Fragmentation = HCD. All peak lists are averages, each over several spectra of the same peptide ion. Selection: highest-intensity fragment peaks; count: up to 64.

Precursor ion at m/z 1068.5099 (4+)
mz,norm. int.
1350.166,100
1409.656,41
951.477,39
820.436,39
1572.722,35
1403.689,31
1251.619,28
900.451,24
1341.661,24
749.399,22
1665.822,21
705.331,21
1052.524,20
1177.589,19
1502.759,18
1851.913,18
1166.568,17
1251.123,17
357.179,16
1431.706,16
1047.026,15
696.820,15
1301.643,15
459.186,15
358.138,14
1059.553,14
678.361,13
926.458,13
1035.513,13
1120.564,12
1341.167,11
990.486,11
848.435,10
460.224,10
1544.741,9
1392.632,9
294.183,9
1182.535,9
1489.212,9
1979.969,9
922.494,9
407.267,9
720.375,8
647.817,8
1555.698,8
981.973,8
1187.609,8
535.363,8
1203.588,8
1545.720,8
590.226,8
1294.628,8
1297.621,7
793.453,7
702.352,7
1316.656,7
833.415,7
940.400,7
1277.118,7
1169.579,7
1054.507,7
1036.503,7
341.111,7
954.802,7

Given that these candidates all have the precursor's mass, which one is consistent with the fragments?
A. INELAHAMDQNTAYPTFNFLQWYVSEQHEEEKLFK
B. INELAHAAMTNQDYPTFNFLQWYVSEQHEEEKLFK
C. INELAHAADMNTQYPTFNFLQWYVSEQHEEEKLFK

Choose B, INELAHAAMTNQDYPTFNFLQWYVSEQHEEEKLFK. Matches (b and y ions) = 32 for A, 39 for B and 33 for C.

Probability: 99%
Fragment matches:
294.183	y2
407.267	y3
535.363	y4
793.453	y6
922.494	y7
1059.553	y8
1187.609	y9
1316.656	y10
1403.689	y11
702.352	y11^2+
1502.759	y12
1665.822	y13
833.415	y13^2+
1851.913	y14
926.458	y14^2+
1979.969	y15
990.486	y15^2+
1047.026	y16^2+
1120.564	y17^2+
1177.589	y18^2+
1251.123	y19^2+
1301.643	y20^2+
1350.166	y21^2+
900.451	y21^3+
1431.706	y22^2+
954.802	y22^3+
1489.212	y23^2+
357.179	b3
678.361	b6
749.399	b7
820.436	b8
951.477	b9
1052.524	b10
1166.568	b11
1294.628	b12
647.817	b12^2+
1409.656	b13
705.331	b13^2+
1572.722	b14
981.973	y15-NH3^2+
1341.167	y21-H2O^2+
1341.661	y21-NH3^2+
1544.741	y24-NH3^2+
1392.632	b13-NH3
696.820	b13-NH3^2+
1555.698	b14-NH3
358.138	int. NQD
459.186	int. TNQD
460.224	int. PTFN
720.375	int. PTFNFL
1251.619	y19^2+ 13C